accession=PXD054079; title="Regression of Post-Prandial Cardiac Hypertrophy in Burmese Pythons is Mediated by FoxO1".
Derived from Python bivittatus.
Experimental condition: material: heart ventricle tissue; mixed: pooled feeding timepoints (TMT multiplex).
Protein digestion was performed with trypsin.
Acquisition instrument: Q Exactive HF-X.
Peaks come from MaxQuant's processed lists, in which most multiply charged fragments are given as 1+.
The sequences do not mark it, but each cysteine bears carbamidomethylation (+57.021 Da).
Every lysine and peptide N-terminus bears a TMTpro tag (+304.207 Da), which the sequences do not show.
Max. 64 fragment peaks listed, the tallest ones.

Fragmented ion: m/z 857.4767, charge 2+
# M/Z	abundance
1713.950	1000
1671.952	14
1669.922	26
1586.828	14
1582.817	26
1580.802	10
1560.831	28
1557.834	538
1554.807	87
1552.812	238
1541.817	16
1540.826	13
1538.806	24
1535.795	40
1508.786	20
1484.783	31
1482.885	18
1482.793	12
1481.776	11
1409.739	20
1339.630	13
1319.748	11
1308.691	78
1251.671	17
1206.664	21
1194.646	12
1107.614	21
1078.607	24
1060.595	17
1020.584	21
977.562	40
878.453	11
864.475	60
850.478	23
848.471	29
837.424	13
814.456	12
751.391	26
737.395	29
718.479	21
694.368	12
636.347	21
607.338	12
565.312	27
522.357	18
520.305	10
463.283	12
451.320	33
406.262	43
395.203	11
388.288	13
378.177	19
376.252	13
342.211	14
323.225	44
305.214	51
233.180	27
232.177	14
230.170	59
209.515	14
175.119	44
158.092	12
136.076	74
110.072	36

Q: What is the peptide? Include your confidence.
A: TGGSSGLITAGLYGR, firm, 99%

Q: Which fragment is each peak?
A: 136.076 is immonium Y | 158.092 is y1-NH3 | 175.119 is y1 | 305.214 is whole tag | 378.177 is y3-NH3 | 395.203 is y3 | 406.262 is b1 | 463.283 is b2 | 520.305 is b3 | 565.312 is y5 | 607.338 is b4 | 636.347 is y6 | 694.368 is b5 | 737.395 is y7 | 751.391 is b6 | 848.471 is parent-H2O^2 | 850.478 is y8 | 864.475 is b7 | 977.562 is b8 | 1020.584 is y10 | 1060.595 is b9-H2O | 1078.607 is b9 | 1107.614 is y11 | 1194.646 is y12 | 1206.664 is b11 | 1251.671 is y13 | 1308.691 is y14 | 1319.748 is b12 | 1713.950 is parent

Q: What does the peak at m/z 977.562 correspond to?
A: The peak at m/z 977.562 is the ion b8, which here means the first 8 residues (TGGSSGLI), charge 1+.

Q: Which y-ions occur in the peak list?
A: y1, y3, y5, y6, y7, y8, y10, y11, y12, y13 and y14.

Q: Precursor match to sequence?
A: Theoretical m/z 857.4764; mass error +0.4 ppm.